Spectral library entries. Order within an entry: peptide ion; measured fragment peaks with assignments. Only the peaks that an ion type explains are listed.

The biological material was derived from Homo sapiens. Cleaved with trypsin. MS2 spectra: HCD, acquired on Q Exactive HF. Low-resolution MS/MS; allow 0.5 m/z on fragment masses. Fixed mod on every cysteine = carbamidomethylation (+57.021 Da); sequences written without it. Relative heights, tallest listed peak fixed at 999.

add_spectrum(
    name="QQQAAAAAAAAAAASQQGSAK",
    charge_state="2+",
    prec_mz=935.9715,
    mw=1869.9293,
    Mz=[239.1,240.1,257.1,344.1,362.1,367.2,368.2,385.3,438.3,439.2,473.3,490.2,510.2,580.3,581.2,652.4,705.3,776.3,808.4,847.4,918.5,919.5,1060.6,1131.6,1202.7,1273.8],
    ab=[392,627,437,243,333,345,949,266,280,999,238,307,535,411,474,228,598,386,467,351,613,357,254,339,231,232],
    ann=["b2-H2O","b2-NH3","b2","y4-H2O","y4","b3-H2O","b3-NH3","b3","b4-H2O","b4-NH3","y5-NH3","y5","b5-NH3","b6-H2O","b6-NH3","b7-NH3","y7","y8","y19^2+","y9","y10","y10 isotope","y12","y13","y14","y15"]
)
P(correct): 99%

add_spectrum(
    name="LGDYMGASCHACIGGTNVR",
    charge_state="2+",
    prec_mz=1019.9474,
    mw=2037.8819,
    Mz=[136.1,175.2,274.1,286.2,421.3,546.3,603.2,604.3,716.4,730.5,876.4,877.5,947.4,948.4,1084.5,1085.6,1244.6,1331.6,1332.6,1402.7,1459.7,1460.6],
    ab=[593,369,200,871,439,199,664,207,370,212,999,355,978,520,605,300,217,480,382,271,322,306],
    ann=["Y immonium","y1","y2","b3","a4","y5","y6","y6 isotope","y7","y14^2+","y8","y8 isotope","y9","y9 isotope","y10","y10 isotope","y11","y12","y12 isotope","y13","y14","y14 isotope"]
)
P(correct): 99%